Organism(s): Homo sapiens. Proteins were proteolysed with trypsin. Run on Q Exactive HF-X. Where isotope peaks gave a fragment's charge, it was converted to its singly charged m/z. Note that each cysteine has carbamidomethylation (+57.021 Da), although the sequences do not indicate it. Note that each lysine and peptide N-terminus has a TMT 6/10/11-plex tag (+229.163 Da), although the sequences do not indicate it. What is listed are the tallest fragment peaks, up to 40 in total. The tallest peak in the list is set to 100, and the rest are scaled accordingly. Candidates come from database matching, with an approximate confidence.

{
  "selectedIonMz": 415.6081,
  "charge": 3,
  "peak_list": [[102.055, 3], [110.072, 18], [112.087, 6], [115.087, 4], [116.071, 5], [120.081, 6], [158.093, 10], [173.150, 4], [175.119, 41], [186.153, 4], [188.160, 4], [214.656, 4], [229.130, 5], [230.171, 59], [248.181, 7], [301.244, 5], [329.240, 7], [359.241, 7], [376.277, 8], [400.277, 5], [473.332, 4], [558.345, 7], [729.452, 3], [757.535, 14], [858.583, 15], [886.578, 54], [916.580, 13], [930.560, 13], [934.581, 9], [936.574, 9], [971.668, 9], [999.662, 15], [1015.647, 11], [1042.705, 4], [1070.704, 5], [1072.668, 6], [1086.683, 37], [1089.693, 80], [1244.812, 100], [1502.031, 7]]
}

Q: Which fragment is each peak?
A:
| m/z | ion |
|---|---|
| 102.06 | immonium E |
| 112.09 | immonium R-NH3 |
| 158.09 | y1-NH3 |
| 175.12 | y1 |
| 229.13 | y2-NH3 |
| 230.17 | intact tag |
| 301.24 | a1 |
| 329.24 | b1 |
| 359.24 | y3 |
| 400.28 | b2 |
| 558.35 | int. AKE |
| 757.54 | b3 |
| 858.58 | a4 |
| 886.58 | b4 |
| 916.58 | y6 |
| 971.67 | a5 |
| 999.66 | b5 |
| 1042.71 | a6 |
| 1070.70 | b6 |
| 1244.81 | prec |

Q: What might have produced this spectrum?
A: VAKEIAR
Chance of being right: 99%

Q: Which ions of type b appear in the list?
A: b1, b2, b3, b4, b5 and b6.

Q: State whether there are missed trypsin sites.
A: Total missed: 1 (after K3).

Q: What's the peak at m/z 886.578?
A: The m/z 886.578 peak is b4, meaning the first 4 residues (VAKE), charge 1+.

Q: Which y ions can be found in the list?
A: y1, y3 and y6.